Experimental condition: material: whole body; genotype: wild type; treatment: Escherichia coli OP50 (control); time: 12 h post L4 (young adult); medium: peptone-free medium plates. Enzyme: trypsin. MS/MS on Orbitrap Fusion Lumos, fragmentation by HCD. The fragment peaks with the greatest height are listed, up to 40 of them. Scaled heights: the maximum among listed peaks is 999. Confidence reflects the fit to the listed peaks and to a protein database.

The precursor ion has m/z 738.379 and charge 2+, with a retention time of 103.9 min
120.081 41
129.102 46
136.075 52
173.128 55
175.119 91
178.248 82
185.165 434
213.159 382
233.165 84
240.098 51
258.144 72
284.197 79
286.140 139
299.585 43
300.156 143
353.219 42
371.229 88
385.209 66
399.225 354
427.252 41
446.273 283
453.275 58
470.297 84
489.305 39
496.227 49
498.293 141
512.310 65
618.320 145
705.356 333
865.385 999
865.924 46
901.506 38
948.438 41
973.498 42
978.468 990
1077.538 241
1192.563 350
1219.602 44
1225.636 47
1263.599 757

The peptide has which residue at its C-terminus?
Arginine [R].

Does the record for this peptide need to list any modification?
Yes: carbamidomethylation on C7.

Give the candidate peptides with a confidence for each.
* VLADVIC[Carbamidomethyl]SGDGTLR (prob. 99%)

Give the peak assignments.
y1: 175.119
a2: 185.165
b2: 213.159
b3: 284.197
internal ADV: 286.140
internal LAD: 300.156
a4: 371.229
b4: 399.225
y4: 446.273
a5: 470.297
b5: 498.293
y6: 618.320
y7: 705.356
y8: 865.385
y9: 978.468
y10: 1077.538
y11: 1192.563
y12: 1263.599